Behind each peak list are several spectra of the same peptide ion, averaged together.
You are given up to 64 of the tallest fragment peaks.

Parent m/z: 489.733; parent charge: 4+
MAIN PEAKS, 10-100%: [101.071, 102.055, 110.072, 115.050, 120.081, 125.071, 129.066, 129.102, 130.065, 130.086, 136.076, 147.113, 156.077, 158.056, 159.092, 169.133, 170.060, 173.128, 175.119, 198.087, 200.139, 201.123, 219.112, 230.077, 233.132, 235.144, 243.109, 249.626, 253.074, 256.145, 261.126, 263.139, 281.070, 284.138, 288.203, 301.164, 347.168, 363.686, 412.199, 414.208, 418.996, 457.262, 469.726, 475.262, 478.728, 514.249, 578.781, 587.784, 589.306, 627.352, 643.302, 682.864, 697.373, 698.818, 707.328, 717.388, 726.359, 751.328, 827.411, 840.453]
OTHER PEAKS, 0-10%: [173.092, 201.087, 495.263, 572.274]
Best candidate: [Carbamidomethyl]-ANPWQQFAETHNKGDR 99%
Modifications: carbamidomethylation on the N-terminus
Calculated monoisotopic mass: 1954.9034 Da
Explained intensity: 55%
Taxon: Escherichia coli
Order taken from the database: P3-Q6, G14-D15
What each peak is:
m/z 175.119: y1
m/z 347.168: y3
m/z 475.262: y4
m/z 159.092: y4(3+)
m/z 589.306: y5
m/z 726.359: y6
m/z 363.686: y6(2+)
m/z 827.411: y7
m/z 414.208: y7(2+)
m/z 478.728: y8(2+)
m/z 514.249: y9(2+)
m/z 587.784: y10(2+)
m/z 129.066: b1
m/z 243.109: b2
m/z 572.274: y5-NH3
m/z 469.726: y8-H2O(2+)
m/z 578.781: y10-H2O(2+)
m/z 643.302: y11-NH3(2+)
m/z 707.328: y12-NH3(2+)
m/z 101.071: a1
m/z 173.092: AE-CO internal
m/z 201.087: AE internal
m/z 219.112: FA internal
m/z 256.145: PW-CO internal
m/z 284.138: PW internal
m/z 412.199: PWQ internal
m/z 102.055: Imm-E
m/z 110.072: Imm-H
m/z 120.081: Imm-F

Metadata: Sample from Escherichia coli. Note that fragmentation was by HCD.